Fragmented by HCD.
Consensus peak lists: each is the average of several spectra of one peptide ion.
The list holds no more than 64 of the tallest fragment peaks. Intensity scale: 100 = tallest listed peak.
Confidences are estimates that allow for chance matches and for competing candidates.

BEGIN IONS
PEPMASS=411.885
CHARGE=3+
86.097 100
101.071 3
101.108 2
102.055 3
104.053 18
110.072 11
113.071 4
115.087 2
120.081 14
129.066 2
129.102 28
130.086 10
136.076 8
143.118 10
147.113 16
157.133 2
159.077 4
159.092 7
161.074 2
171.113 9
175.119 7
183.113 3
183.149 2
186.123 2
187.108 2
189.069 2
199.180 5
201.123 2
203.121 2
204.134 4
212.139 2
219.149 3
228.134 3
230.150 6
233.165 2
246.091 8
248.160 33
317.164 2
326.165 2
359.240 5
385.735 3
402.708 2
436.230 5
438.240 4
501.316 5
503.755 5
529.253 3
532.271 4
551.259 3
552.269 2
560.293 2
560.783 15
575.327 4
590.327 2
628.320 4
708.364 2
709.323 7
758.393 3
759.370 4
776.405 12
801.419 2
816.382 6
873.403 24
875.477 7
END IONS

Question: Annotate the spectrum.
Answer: [(86.10, "Imm-L/I"), (101.11, "Imm-K"), (104.05, "Imm-M"), (129.10, "y1-H2O"), (130.09, "y1-NH3"), (143.12, "a2"), (147.11, "y1"), (159.09, "Imm-W"), (161.07, "internal GM-CO"), (171.11, "b2"), (189.07, "internal GM"), (228.13, "b3"), (230.15, "y2-H2O"), (246.09, "internal GGM"), (248.16, "y2"), (436.23, "b8^2+"), (438.24, "y7^2+"), (503.76, "y8^2+"), (529.25, "internal WRAD"), (532.27, "y9^2+"), (552.27, "y10-NH3^2+"), (560.78, "y10^2+"), (590.33, "y5"), (758.39, "y6-H2O"), (776.41, "y6"), (875.48, "y7")]

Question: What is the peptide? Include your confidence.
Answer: LGGMVWRADTK
Est. probability: 99%